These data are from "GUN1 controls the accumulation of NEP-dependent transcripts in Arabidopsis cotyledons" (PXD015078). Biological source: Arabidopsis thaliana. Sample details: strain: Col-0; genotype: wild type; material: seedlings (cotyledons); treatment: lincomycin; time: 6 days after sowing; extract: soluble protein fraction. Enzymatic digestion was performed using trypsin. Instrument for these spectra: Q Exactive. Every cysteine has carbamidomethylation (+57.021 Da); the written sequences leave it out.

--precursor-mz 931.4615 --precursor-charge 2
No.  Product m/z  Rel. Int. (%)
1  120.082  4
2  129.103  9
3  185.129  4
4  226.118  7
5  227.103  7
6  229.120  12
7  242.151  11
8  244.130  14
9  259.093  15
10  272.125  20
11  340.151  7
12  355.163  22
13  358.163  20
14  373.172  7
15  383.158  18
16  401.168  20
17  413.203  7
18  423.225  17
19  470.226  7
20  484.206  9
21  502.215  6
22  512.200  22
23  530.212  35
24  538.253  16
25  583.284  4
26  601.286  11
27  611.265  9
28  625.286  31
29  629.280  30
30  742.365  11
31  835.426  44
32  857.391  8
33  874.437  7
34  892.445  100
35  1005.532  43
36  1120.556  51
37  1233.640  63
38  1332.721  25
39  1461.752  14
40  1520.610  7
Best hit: N(deam)GVEEVLDLGPLSDFEK [almost certain]
Molecular formula: C82H128N18O31; Theoretical neutral mass: 1860.8993 Da; Precursor error: +4.9 ppm; Explained intensity: 90%; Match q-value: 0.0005
Fragment ions:
y8+: 892.445
y11+: 1233.640
y10+: 1120.556
y7+: 835.426
y9+: 1005.532
b5+: 530.212
y5+: 625.286
b6+: 629.280
y12+: 1332.721
b5-H2O+: 512.200
b4+: 401.168
b3+: 272.125
VEE internal: 358.163
b4-H2O+: 383.158
y3+: 423.225
y4+: 538.253
EE internal: 259.093
a3+: 244.130
y13+: 1461.752
VE internal: 229.120
a6+: 601.286
b7+: 742.365
b6-H2O+: 611.265
y1-H2O+: 129.103
b8+: 857.391
VEE-H2O internal: 340.151
a4+: 373.172
PLSD internal: 413.203
y8-H2O+: 874.437
a5+: 502.215
immonium F: 120.082